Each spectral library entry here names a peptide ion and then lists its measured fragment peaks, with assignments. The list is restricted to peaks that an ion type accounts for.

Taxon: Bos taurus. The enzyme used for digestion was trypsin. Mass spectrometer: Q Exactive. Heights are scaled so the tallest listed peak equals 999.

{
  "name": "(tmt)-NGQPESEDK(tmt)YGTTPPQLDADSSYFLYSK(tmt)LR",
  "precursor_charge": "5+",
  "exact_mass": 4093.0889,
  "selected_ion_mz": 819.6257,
  "peak_mz": [101.071, 120.081, 136.076, 159.077, 175.119, 195.113, 198.124, 199.108, 226.119, 227.103, 230.170, 323.172, 344.214, 401.235, 454.227, 501.299, 529.294, 551.282, 578.353, 703.409, 711.380, 722.378, 743.730, 746.922, 755.388, 803.909, 804.428, 832.420, 839.955, 873.938, 882.944, 897.467, 924.462, 933.467, 954.008, 1008.648, 1018.043, 1066.566, 1086.490, 1094.543, 1115.090, 1155.710],
  "y": [220, 369, 619, 91, 273, 245, 108, 208, 503, 273, 977, 386, 129, 131, 108, 183, 999, 221, 105, 109, 148, 405, 935, 488, 188, 225, 458, 200, 445, 203, 362, 760, 545, 817, 519, 90, 138, 376, 147, 130, 156, 110],
  "ann": ["Q immonium", "F immonium", "Y immonium", "GT internal", "y1", "PP internal", "QP-CO internal", "TP internal", "QP internal", "PE internal", "intact tag", "PPQ internal", "b1", "b2", "PQLD internal", "a3", "b3", "PPQLD internal", "y7^2", "y9^2", "y16^3", "b9^2", "y17^3", "y10^2", "b5", "b10^2", "y11^2", "b11^2", "y12^2", "b12-H2O^2", "b12^2", "y13^2", "b13-H2O^2", "b13^2", "y14^2", "y6", "y15^2", "y16^2", "b8", "b16^2", "y17^2", "y7"]
}
Certainty: 0.99

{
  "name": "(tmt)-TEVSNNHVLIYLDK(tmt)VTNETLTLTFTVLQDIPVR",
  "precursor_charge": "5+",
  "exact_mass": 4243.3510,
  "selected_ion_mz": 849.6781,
  "peak_mz": [101.071, 102.055, 110.072, 120.081, 136.076, 175.119, 187.144, 197.129, 201.123, 215.139, 230.170, 354.214, 371.239, 484.323, 506.256, 555.790, 599.353, 612.331, 668.875, 695.727, 727.408, 750.404, 840.493, 843.470, 874.439, 877.144, 939.562, 1040.616],
  "y": [238, 270, 638, 999, 563, 366, 200, 143, 154, 217, 625, 173, 506, 412, 433, 552, 206, 434, 267, 151, 407, 154, 444, 159, 248, 160, 164, 157],
  "ann": ["Q immonium", "E immonium", "H immonium", "F immonium", "Y immonium", "y1", "TL-CO internal", "PV internal", "VT internal", "TL internal", "intact tag", "y3-NH3", "y3", "y4", "b7^2", "b8^2", "y5", "b9^2", "b10^2", "b14^3", "y6", "b11^2", "y7", "b18^3", "b6", "b19^3", "y8", "y9"]
}
Certainty: 0.99

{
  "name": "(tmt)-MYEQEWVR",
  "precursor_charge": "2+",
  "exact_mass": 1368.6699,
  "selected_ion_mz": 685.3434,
  "peak_mz": [101.071, 102.055, 112.087, 136.076, 158.093, 159.092, 175.119, 230.170, 257.160, 333.217, 361.211, 524.277, 653.309, 717.362, 781.374, 910.417, 1009.474],
  "y": [25, 35, 25, 167, 45, 141, 199, 999, 19, 23, 39, 21, 34, 21, 31, 59, 21],
  "ann": ["Q immonium", "E immonium", "R-NH3 immonium", "Y immonium", "y1-NH3", "W immonium", "y1", "intact tag", "y2-NH3", "a1", "b1", "b2", "b3", "y5", "b4", "b5", "y7"]
}
Certainty: 0.99

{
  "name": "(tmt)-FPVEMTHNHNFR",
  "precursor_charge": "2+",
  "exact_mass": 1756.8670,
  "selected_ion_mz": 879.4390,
  "peak_mz": [110.072, 169.134, 175.119, 197.129, 230.170, 252.109, 322.188, 326.170, 349.244, 377.239, 419.201, 436.231, 474.289, 556.265, 573.282, 573.360, 593.302, 670.306, 687.336, 691.325, 702.404, 824.390, 833.441, 870.436, 870.925, 925.441, 934.487, 1056.477, 1185.534, 1284.579, 1364.621, 1381.646],
  "y": [146, 50, 91, 34, 999, 71, 22, 40, 300, 391, 21, 32, 19, 19, 42, 16, 18, 26, 33, 55, 51, 43, 31, 24, 58, 36, 31, 66, 49, 18, 41, 302],
  "ann": ["H immonium", "PV-CO internal", "y1", "PV internal", "intact tag", "HN internal", "y2", "PVE internal", "a1", "b1", "y3-NH3", "y3", "b2", "y4-NH3", "y4", "b3", "b8^2", "y5-NH3", "y5", "y11^2", "b4", "y6", "b5", "precursor-H2O^2", "precursor-NH3^2", "y7", "b6", "y8", "y9", "y10", "y11-NH3", "y11"]
}
Certainty: 0.99

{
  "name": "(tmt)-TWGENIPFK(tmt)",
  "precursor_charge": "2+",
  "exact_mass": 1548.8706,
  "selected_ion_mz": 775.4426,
  "peak_mz": [102.055, 120.081, 159.092, 230.170, 303.223, 331.218, 376.275, 489.297, 517.299, 523.344, 574.316, 620.397, 675.368, 703.361, 733.486, 766.438, 766.935, 789.409, 817.402, 847.521, 902.496, 930.488, 1033.589, 1219.665],
  "y": [28, 220, 101, 999, 83, 187, 359, 28, 54, 40, 29, 448, 38, 99, 24, 27, 45, 57, 262, 28, 72, 129, 37, 36],
  "ann": ["E immonium", "F immonium", "W immonium", "intact tag", "a1", "b1", "y1", "a2", "b2", "y2", "b3", "y3", "a4", "b4", "y4", "precursor-H2O^2", "precursor-NH3^2", "a5", "b5", "y5", "a6", "b6", "y7", "y8"]
}
Certainty: 0.99

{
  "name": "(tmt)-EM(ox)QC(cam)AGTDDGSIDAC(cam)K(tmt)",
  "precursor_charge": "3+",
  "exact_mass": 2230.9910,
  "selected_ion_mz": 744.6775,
  "peak_mz": [133.043, 230.170, 268.656, 359.213, 376.276, 536.306, 570.308, 607.342, 722.369, 730.338, 801.376, 835.449, 858.400, 922.490, 979.502, 1189.501],
  "y": [132, 560, 96, 99, 432, 603, 137, 603, 999, 188, 172, 185, 120, 70, 82, 62],
  "ann": ["C(cam) immonium", "intact tag", "y2^2", "b1", "y1", "y2", "b3-CH4SO", "y3", "y4", "b4-CH4SO", "b5-CH4SO", "y5", "b6-CH4SO", "y6", "y7", "b9-CH4SO"]
}
Certainty: 0.90